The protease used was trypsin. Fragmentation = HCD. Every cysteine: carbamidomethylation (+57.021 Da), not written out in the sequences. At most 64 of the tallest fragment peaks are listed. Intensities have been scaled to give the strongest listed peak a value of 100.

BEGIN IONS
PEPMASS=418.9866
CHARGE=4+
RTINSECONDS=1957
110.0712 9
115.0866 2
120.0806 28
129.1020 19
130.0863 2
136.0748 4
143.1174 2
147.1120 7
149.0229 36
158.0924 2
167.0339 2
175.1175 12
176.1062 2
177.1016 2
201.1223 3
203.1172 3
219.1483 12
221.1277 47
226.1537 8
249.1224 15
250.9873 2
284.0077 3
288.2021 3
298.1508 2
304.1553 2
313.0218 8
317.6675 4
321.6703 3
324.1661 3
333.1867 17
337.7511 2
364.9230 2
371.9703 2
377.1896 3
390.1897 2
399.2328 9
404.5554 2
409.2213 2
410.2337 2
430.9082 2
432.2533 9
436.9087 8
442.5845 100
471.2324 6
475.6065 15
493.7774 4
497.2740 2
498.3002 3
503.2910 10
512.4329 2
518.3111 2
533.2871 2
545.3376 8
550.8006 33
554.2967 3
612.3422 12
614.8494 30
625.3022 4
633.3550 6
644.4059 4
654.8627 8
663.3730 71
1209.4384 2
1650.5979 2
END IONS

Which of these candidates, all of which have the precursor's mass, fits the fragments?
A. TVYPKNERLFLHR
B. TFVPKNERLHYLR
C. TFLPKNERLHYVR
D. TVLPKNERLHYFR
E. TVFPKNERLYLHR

TFVPKNERLHYLR, option B. For the b and y ions, the match counts are 2 for A, 10 for B, 4 for C, 2 for D and 8 for E.

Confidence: confident, 99%
Peak assignments: Imm-H at 110.07, Imm-F at 120.08, Imm-Y at 136.07, y1-NH3 at 158.09, y1 at 175.12, a2 at 221.13, int. PK at 226.15, b2 at 249.12, y2 at 288.20, int. ERL at 399.23, y9^3 at 410.23, y10^3 at 442.58, y11^3 at 475.61, y7^2 at 493.78, y8^2 at 550.80, y9^2 at 614.85, y10-NH3^2 at 654.86, y10^2 at 663.37